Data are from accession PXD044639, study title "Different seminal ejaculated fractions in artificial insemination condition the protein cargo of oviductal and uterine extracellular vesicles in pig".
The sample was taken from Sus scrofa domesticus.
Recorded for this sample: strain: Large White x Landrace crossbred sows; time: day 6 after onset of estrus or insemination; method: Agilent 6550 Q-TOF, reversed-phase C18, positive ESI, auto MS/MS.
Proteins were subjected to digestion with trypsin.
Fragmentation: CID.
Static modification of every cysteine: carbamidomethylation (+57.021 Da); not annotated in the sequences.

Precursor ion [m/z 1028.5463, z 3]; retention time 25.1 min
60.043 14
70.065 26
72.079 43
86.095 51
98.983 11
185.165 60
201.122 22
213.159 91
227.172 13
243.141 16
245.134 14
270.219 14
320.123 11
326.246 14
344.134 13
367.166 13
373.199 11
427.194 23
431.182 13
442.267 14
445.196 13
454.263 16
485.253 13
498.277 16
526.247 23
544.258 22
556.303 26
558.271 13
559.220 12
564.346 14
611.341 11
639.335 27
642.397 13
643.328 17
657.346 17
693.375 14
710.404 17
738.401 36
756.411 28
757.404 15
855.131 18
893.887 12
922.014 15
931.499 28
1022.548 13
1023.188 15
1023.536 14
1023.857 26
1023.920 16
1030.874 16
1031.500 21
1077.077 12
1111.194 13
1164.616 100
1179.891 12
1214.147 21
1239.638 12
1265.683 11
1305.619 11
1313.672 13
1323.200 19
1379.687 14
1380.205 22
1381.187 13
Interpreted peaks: y_4+ = 564.346; y_7+ = 931.499; y_21++ = 1164.616; y_22++ = 1214.147; y_25++ = 1379.687; b_2+ = 213.159; b_3+ = 326.246; b_5+ = 556.303; b_6+ = 657.346; b_7+ = 756.411; y_24-NH3++ = 1313.672; b_6-H2O+ = 639.335; b_7-H2O+ = 738.401; a_2+ = 185.165; parent-H2O+++ = 1022.548; int TV = 201.122; int LDDT = 445.196; int PLTAA = 454.263; imm P = 70.065; imm V = 72.079; imm L/I = 86.095
Candidate sequences:
* VLLDDTVPLTAAIEASQSLQSHTEYIIR (90%)
Error: -0.5 ppm
Share of listed intensity explained: 51%
Bond coverage: 7 of 27
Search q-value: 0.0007
From protein: PX domain-containing protein kinase-like protein (PXK, A0A480EIA9)
Location: 12-39
Residues whose order the peaks leave open: V1-L2, P8-S21, H22-E24, Y25-R28